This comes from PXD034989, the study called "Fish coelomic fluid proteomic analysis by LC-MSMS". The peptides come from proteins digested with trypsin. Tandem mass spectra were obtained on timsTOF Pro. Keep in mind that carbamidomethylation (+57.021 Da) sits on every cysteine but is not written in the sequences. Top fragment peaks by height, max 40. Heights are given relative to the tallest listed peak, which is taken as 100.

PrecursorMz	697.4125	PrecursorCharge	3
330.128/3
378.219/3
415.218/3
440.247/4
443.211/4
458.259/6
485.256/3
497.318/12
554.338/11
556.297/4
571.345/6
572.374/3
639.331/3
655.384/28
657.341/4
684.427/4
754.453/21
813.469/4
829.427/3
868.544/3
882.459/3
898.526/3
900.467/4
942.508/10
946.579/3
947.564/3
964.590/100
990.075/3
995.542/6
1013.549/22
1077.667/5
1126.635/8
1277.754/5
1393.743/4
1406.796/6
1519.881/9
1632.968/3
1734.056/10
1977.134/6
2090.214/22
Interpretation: IDKTIIEEAIPIVTGPKPR
P(correct): 0.99
Modifications: none; Elemental formula: C95H164N24O28; Explained intensity: 86%; Backbone bonds with an ion: 12 of 18; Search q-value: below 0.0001; Precursor neutral mass: 2089.216 Da
Peak assignments:
mz,ion
330.128,EEA internal
440.247,b4-18
443.211,IEEA internal
458.259,b4
485.256,IIEE internal
497.318,y4
554.338,y5
571.345,b5
655.384,y6
684.427,b6
754.453,y7
813.469,b7
942.508,b8
946.579,y9-18
947.564,y9-17
964.590,y9
995.542,b9-18
1013.549,b9
1077.667,y10
1126.635,b10
1277.754,y12
1406.796,y13
1519.881,y14
1632.968,y15
1977.134,y18
2090.214,prec